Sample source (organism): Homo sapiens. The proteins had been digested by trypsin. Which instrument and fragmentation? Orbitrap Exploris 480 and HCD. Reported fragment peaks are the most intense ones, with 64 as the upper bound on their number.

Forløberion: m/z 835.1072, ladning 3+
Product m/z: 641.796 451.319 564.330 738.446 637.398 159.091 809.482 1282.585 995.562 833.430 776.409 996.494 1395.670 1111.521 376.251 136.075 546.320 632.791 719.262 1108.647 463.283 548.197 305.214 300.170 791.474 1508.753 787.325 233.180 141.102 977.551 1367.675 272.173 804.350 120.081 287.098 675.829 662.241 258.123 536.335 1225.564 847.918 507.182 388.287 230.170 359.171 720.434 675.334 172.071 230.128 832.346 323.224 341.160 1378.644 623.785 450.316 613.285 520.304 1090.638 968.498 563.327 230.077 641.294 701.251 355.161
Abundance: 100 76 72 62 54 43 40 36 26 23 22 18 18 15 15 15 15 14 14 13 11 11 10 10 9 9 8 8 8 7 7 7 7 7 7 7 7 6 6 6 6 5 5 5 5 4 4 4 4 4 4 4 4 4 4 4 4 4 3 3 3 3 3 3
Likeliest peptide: [+304.2071]-ASTPN[+0.9840]GYDNGIIWATWK[+304.2071]
Confidence: 0.98
Modified residues: a TMTpro tag on the N-terminus, deamidation on N5 and a TMTpro tag on K17
Calculated monoisotopic mass: 2502.3040 Da
Error: -1.7 ppm
Cleavages seen: 15 of 16
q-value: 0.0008
From protein: Fibrinogen gamma chain (FGG, P02679)
Residues: 383-399
Taxon: Homo sapiens
Observed mass: 2502.300 Da
Fragment ions: 451.319 is y1, 564.330 is b3, 738.446 is y3, 637.398 is y2, 159.091 is imm W, 809.482 is y4, 1282.585 is b10, 995.562 is y5, 833.430 is b6, 776.409 is b5, 996.494 is b7, 1395.670 is b11, 1111.521 is b8, 376.251 is b1, 136.075 is imm Y, 546.320 is b3-H2O, 1108.647 is y6, 463.283 is b2, 548.197 is internal PN[+0.9840]GYD, 305.214 is intact tag, 300.170 is internal IW, 791.474 is y4-H2O, 1508.753 is b12, 977.551 is y5-H2O, 1367.675 is a11, 272.173 is internal IW-CO, 287.098 is internal DNG, 662.241 is internal PN[+0.9840]GYDN, 258.123 is internal WA, 536.335 is a3, 1225.564 is b9, 359.171 is internal WAT, 720.434 is y3-H2O, 172.071 is internal NG, 230.128 is internal WA-CO, 341.160 is internal WAT-H2O, 1378.644 is b11-NH3, 1090.638 is y6-H2O, 968.498 is a7, 230.077 is internal DN